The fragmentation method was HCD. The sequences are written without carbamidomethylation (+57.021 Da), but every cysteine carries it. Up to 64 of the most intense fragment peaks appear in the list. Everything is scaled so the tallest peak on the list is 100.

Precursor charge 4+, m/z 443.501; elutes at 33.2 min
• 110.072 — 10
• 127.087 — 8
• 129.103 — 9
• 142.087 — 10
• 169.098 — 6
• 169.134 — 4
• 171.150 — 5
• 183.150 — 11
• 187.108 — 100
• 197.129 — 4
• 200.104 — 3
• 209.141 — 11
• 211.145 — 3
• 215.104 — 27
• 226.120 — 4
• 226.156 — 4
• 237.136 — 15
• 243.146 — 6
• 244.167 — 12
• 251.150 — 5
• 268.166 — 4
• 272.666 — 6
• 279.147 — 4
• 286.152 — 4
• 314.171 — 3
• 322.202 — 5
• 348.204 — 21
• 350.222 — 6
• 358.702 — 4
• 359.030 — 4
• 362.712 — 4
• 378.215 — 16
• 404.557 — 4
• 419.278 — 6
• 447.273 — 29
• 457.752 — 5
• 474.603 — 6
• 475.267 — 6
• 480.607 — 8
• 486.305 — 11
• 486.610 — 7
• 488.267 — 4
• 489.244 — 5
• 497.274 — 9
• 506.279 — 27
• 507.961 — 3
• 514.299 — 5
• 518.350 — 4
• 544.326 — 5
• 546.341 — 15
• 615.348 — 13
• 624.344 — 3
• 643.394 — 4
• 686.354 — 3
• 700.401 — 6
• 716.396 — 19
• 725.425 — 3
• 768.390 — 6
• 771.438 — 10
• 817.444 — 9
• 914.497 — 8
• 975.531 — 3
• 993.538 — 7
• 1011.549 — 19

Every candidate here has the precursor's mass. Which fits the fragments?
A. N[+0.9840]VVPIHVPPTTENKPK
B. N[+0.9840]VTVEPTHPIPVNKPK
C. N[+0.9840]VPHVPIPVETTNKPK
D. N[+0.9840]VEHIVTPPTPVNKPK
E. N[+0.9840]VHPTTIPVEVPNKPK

It's A: N[+0.9840]VVPIHVPPTTENKPK.

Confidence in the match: near certain, 99%
Interpreted peaks:
| m/z | ion |
|---|---|
| 110.072 | H immonium |
| 129.103 | y1-H2O |
| 169.134 | internal VP-CO |
| 183.150 | internal PI-CO |
| 187.108 | a2 |
| 197.129 | internal VP |
| 209.141 | internal HV-CO |
| 211.145 | internal PI |
| 215.104 | b2 |
| 226.156 | y2-H2O |
| 237.136 | internal HV |
| 243.146 | internal NK |
| 244.167 | y2 |
| 251.150 | internal IH |
| 314.171 | b3 |
| 348.204 | internal PIH |
| 350.222 | internal IHV |
| 358.702 | y6^2 |
| 447.273 | internal VPIH |
| 457.752 | y8^2 |
| 486.305 | y4 |
| 486.610 | y13^3 |
| 497.274 | y9-H2O^2 |
| 506.279 | y9^2 |
| 544.326 | internal PIHVP |
| 615.348 | y5 |
| 624.344 | y11^2 |
| 716.396 | y6 |
| 817.444 | y7 |
| 914.497 | y8 |
| 993.538 | y9-H2O |
| 1011.549 | y9 |